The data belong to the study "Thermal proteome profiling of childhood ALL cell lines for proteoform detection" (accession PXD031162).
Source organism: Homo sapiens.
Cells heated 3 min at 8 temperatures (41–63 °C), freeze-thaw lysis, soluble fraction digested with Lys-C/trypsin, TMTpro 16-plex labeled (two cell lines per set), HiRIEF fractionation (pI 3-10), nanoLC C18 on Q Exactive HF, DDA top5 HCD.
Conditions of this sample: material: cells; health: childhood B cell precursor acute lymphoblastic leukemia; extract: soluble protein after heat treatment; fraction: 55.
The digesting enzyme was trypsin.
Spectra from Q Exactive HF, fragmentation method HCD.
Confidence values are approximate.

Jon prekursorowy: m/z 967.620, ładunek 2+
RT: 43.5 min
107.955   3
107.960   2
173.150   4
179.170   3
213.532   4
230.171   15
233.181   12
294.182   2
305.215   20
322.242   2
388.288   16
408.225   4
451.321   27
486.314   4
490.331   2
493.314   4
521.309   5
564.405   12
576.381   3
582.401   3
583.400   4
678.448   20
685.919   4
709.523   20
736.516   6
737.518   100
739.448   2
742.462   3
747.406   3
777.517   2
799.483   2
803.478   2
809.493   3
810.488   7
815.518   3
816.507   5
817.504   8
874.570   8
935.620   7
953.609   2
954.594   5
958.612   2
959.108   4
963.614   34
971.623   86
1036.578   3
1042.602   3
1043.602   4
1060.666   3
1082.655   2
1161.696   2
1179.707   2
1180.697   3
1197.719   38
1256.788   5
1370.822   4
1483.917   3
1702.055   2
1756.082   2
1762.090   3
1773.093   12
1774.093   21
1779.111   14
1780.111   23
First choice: [TMTpro]-K[TMTpro]PEPPVNLK[TMTpro]
Assignment confidence: very strong, 99%
Formula: C71[13C]21H155N15[15N]6O22
Theoretical neutral mass: 1933.2182 Da
Stretches of unproven order: P2-E3
Fragment matches: 737.518 is b1, 971.623 is y6, 1197.719 is y8, 963.614 is b3, 451.321 is y1, 709.523 is a1, 305.215 is whole tag, 678.448 is y3, 564.405 is y2, 874.570 is y5, 935.620 is a3, 1256.788 is b6, 954.594 is y6-NH3, 521.309 is internal-PPVNL, 486.314 is y6++, 1370.822 is b7, 959.108 is p-NH3++, 685.919 is b7++, 408.225 is internal-PPVN, 1180.697 is y8-NH3, 1483.917 is b8, 742.462 is b8++, 1060.666 is b4, 1179.707 is y8-H2O, 777.517 is y4, 294.182 is internal-PPV, 958.612 is p-H2O++, 1082.655 is y7-H2O